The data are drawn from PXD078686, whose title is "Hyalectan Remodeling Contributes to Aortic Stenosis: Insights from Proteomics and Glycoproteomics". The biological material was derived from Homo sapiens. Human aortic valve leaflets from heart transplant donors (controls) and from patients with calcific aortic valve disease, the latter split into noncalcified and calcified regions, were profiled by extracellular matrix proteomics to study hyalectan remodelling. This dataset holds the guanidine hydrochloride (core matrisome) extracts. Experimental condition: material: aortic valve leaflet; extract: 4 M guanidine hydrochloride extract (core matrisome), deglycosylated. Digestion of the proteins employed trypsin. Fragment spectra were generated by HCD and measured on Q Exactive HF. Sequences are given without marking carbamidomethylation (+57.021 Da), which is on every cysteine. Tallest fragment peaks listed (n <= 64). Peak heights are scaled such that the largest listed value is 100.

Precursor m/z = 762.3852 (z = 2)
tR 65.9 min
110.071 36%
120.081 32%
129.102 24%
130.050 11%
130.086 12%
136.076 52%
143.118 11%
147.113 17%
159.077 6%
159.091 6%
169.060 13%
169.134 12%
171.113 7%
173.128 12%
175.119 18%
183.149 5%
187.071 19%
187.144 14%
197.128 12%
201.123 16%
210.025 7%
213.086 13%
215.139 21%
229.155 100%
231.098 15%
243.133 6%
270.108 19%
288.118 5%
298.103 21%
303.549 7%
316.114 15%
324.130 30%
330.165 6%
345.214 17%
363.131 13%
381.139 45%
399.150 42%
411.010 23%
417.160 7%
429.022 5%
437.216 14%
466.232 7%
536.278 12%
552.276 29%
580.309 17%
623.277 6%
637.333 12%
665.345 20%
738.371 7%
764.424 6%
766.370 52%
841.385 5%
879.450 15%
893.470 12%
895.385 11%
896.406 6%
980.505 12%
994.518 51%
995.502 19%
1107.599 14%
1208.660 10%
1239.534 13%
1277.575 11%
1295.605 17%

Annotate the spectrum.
[(229.155, "y2 +PI"), (552.276, "y5 +HGE"), (764.424, "y7 +VI"), (893.470, "y8 +E"), (994.518, "y9 +T"), (1107.599, "y10 +I"), (1208.660, "y11 +T"), (187.071, "b2 +EG"), (316.114, "b3 +E"), (417.160, "b4 +T"), (1295.605, "b12"), (169.060, "b2-H2O"), (298.103, "b3-H2O"), (399.150, "b4-H2O"), (841.385, "b8-H2O"), (159.077, "a2"), (288.118, "a3"), (324.130, "int(HGE)"), (330.165, "int(TEV)"), (437.216, "int(IHGE)"), (110.071, "imm H")]

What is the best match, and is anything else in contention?
EGETITEVIHGEPI 99%

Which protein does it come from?
Periostin (POSTN, Q15063), residues 716 to 729.

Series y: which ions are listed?
y2, y5, y7, y8, y9, y10 and y11.

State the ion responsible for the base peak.
The ion y2 gives the peak at m/z 229.155; it corresponds to the last 2 residues (PI), charge 1+.